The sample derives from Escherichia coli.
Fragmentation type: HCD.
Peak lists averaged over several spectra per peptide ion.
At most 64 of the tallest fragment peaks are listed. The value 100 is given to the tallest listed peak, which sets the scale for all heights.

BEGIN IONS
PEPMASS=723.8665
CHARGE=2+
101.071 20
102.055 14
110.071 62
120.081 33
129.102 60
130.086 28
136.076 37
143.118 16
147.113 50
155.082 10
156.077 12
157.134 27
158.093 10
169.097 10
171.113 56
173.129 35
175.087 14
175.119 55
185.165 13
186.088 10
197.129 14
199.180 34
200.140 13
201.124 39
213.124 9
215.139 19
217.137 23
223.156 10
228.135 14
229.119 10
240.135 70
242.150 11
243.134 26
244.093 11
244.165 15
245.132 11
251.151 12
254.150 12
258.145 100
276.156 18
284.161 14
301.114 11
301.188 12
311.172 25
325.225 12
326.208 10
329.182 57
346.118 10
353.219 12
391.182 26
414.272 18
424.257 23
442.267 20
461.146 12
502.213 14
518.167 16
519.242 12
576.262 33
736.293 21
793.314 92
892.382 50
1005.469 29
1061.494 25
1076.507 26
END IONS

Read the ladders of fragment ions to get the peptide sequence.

Converting the precursor at m/z 723.8665 (2+) to neutral mass gives 1445.718 Da.

y-ion series, C-terminus onward, starting at 19.018 (water plus a proton):
y1 147.113: +128.095 = K
y2 276.156: +129.043 = E
y3 391.182: +115.026 = D
y4 519.242: +128.060 = Q
y5 576.262: +57.020 = G
y(n) 736.293: +160.031 = a gap (could be C + G, in either order)
y(n) 793.314: +57.021 = G
y(n) 892.382: +99.068 = V
y(n) 1005.469: +113.087 = L/I
y(n) 1076.507: +71.038 = A
Remaining mass between the last y ion and MH+: 370.22 = a stretch of undetermined residues

We read the b series from the N-terminus, starting from a proton (1.007):
b2 171.113: +170.106 = a gap (could be A + V, or G + L/I, in either order)
b3 258.145: +87.032 = S
b5 442.267: +184.122 = a gap (could be A + L/I, in either order)

Joining the ladders at b 258.145 and y 1076.507: 113.08 = L/I

Reading, N- to C-terminus: (170.106 Da)SLALVG(160.031 Da)GQDEK (unresolved stretches are given as masses). L is written for L/I.

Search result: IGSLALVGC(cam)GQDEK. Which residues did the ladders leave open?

The gap of 170.106 is IG, calculated 170.106.
The gap of 160.031 is C(cam), calculated 160.031.
Peptide mass: 1445.718 Da (calculated).

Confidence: 99%
Peak assignments: y1 +K at 147.113, y2 +E at 276.156, y3 +D at 391.182, y4 +Q at 519.242, y5 +G at 576.262, y6 +C(cam) at 736.293, y7 +G at 793.314, y8 +V at 892.382, y9 +L at 1005.469, y10 +A at 1076.507, b2 +IG at 171.113, b3 +S at 258.145, b5 +LA at 442.267, y1-H2O at 129.102, y1-NH3 at 130.086, y4-NH3 at 502.213, b3-H2O at 240.135, b4-H2O at 353.219, b5-H2O at 424.257, a2 at 143.118, a5 at 414.272, int(GQ-CO) at 158.093, int(SL-CO) at 173.129, int(GQ) at 186.088, int(SL) at 201.124, int(QD) at 244.093, int(GQD) at 301.114, int(GSLA) at 329.182, int(C(cam)GQ) at 346.118, int(C(cam)GQD) at 461.146, imm Q at 101.071, imm E at 102.055